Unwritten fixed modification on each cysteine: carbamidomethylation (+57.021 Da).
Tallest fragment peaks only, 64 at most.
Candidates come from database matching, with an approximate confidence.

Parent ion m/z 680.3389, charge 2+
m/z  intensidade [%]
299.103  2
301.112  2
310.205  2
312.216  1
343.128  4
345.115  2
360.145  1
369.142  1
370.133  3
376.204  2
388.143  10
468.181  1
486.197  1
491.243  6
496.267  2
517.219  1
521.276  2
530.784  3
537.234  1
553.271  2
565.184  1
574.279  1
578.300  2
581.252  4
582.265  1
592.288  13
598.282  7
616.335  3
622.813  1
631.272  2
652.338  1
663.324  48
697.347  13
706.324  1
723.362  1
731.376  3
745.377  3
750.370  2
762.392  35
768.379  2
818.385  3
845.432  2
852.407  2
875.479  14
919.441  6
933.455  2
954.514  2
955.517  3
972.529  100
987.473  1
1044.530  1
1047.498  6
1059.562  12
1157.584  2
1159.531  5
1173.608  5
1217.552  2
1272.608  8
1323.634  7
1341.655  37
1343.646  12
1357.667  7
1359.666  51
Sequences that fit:
- ADNSPIVATDTQK: very strong
Modified residues: none | Chemical formula: C56H94N16O23 | Precursor error: -3.3 ppm | Backbone bonds with an ion: 8 of 12 | Organism: Periconia digitata | Observed mass: 1358.663 Da | Residues the ladder does not order: A1-D2, D10-K13
Annotation: 491.24 = y4 | 592.29 = y5 +T | 663.32 = y6 +A | 762.39 = y7 +V | 875.48 = y8 +I | 972.53 = y9 +P | 1059.56 = y10 +S | 1173.61 = y11 +N | 301.11 = b3 +ADN | 388.14 = b4 +S | 598.28 = b6 +PI | 697.35 = b7 +V | 768.38 = b8 +A | 574.28 = y5-H2O | 745.38 = y7-NH3 | 954.51 = y9-H2O | 521.28 = y10-H2O++ | 578.30 = y11-H2O++ | 370.13 = b4-H2O | 581.25 = b6-NH3 | 750.37 = b8-H2O | 852.41 = b9-NH3 | 1359.67 = p

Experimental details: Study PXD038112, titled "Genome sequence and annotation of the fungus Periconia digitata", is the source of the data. Species: Periconia digitata. Experimental condition: strain: Y3 (CNCM I-4278); material: mycelium. Enzyme used for proteolysis: trypsin. The instrument used was timsTOF Pro.